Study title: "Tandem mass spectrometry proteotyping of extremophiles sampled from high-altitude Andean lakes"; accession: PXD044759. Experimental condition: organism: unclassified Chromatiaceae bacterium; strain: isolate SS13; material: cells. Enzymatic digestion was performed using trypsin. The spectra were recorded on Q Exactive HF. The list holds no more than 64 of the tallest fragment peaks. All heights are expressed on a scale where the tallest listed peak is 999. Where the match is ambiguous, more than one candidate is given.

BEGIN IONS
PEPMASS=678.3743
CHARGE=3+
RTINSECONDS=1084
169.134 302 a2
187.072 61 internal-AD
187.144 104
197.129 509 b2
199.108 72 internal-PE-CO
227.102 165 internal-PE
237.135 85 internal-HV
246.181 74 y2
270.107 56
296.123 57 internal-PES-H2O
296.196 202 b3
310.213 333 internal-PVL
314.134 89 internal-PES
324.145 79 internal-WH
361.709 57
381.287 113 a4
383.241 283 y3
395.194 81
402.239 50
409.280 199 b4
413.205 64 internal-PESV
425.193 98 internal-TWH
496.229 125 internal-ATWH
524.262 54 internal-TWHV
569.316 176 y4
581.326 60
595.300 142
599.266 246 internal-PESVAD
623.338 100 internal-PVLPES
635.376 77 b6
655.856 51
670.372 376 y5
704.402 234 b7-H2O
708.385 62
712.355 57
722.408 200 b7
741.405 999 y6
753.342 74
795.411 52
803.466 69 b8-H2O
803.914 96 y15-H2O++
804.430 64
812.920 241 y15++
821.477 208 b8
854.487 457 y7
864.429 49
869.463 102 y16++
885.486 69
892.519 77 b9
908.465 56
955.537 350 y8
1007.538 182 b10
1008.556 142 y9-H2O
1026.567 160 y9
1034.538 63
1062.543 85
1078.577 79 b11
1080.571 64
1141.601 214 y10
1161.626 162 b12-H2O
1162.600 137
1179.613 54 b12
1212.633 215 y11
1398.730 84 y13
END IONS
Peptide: VPVLPESVADATIATWHVK
Confidence: 85%
Competing matches: PVVLPESVADATIATWHVK (15%)
Two adjacent residues could be the other way round.
Molecular formula: C94H149N23O27; Explained intensity: 85%